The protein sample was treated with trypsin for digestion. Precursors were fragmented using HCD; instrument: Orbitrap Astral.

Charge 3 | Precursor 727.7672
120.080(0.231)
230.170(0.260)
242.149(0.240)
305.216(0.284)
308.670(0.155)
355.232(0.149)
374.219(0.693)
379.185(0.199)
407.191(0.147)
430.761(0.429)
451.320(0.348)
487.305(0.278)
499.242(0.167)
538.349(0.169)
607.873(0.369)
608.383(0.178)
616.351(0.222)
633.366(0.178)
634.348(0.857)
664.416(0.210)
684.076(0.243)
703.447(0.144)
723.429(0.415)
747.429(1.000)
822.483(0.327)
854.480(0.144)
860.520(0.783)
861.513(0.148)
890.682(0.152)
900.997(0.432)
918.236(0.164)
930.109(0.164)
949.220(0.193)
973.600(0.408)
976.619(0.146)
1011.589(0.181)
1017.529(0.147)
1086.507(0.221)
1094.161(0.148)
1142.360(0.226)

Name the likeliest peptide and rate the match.
[TMTpro]-GGSQILLQLLMNASK[TMTpro] [99%]

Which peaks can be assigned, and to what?
305.216 intact tag, 355.232 internal QIL, 451.320 y1, 538.349 y2, 634.348 b4, 723.429 y4, 747.429 b5, 854.480 y5, 860.520 b6, 973.600 b7

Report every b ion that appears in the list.
b4, b5, b6 and b7.